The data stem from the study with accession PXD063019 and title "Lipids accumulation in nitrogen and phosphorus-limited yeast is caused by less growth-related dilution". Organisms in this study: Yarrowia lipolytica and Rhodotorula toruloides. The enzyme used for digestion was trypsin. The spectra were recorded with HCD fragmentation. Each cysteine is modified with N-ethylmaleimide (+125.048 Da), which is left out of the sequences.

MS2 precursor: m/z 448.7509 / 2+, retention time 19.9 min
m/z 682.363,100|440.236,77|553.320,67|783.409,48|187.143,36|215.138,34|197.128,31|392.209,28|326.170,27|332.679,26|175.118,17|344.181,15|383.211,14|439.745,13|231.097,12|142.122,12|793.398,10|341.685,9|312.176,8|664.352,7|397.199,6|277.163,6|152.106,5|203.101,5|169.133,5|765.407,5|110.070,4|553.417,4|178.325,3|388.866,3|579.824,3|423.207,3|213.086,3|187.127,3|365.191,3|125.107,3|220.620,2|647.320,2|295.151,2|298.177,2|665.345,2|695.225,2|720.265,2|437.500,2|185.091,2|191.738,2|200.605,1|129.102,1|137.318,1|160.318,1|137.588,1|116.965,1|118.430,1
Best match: LTELGAHR [confident, 99%]
Modifications: none | Calculated mass: 895.4876 Da | Precursor error: -0.4 ppm | Residues whose order the peaks leave open: none
Annotation: imm H 110.07, y1 175.12, a2 187.14, b2-18 197.13, internal-TE-28 203.10, internal-TE-18 213.09, b2 215.14, y4^2 220.62, internal-TE 231.10, y5^2 277.16, y2-17 295.15, y2 312.18, b3-18 326.17, y6-18^2 332.68, y6^2 341.69, b3 344.18, y3 383.21, y7^2 392.21, y4-17 423.21, precursor-18^2 439.75, y4 440.24, y5 553.32, y6-18 664.35, y6 682.36, y7-18 765.41, y7 783.41